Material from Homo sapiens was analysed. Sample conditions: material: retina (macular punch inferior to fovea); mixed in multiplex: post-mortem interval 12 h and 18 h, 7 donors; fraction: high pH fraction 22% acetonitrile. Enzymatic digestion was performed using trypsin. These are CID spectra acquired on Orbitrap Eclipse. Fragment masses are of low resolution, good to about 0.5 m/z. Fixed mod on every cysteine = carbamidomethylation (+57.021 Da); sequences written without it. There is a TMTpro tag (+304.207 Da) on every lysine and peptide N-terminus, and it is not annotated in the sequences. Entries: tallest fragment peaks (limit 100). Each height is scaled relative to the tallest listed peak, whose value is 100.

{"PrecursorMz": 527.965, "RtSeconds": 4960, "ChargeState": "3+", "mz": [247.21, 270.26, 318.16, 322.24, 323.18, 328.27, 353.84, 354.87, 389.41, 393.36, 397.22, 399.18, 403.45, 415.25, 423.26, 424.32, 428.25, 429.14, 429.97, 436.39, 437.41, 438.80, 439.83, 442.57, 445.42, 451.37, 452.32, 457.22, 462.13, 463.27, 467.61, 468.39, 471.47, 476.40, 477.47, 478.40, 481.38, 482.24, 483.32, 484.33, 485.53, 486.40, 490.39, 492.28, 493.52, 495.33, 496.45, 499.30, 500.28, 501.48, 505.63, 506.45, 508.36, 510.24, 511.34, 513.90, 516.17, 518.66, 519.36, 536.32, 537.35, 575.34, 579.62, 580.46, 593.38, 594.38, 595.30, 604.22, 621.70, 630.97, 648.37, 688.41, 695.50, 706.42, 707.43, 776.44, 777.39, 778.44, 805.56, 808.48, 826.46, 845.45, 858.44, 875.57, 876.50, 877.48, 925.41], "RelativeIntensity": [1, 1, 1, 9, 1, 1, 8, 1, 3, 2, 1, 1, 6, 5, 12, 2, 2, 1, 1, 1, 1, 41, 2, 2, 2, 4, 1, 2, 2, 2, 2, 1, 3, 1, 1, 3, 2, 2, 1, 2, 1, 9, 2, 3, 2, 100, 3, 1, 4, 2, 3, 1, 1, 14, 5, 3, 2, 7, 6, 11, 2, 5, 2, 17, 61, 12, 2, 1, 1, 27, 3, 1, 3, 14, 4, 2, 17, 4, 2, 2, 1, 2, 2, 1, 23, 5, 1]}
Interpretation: DDLEVIGLTFR (probable, 95%); alternatively EDLDVLGLTFR (outside chance, 5%)
Modifications: only the fixed ones
Molecular formula: C65[13C]7H117N15[15N]2O22
Share of listed intensity explained: 75%
Bond coverage: 7 of 10
Protein: Arrestin-C (ARR3, P36575)
Protein positions: 62-72
Protein's organism: Homo sapiens
Precursor neutral mass: 1580.873 Da
Stretches of unproven order: D1-L3, F10-R11
Fragment annotation for the first candidate:
- 322.24: y2
- 423.26: y3
- 536.32: y4
- 593.38: y5
- 706.42: y6
- 353.84: y6++
- 805.56: y7
- 403.45: y7++
- 648.37: b3
- 777.39: b4
- 876.50: b5
- 438.80: b5++
- 495.33: b6++
- 580.46: b8++
- 630.97: b9++
- 519.36: y4-NH3
- 575.34: y5-H2O
- 486.40: b6-H2O++
- 695.50: b10-H2O++
- 424.32: y3 isotope
- 537.35: y4 isotope
- 594.38: y5 isotope
- 707.43: y6 isotope
- 778.44: b4 isotope
- 877.48: b5 isotope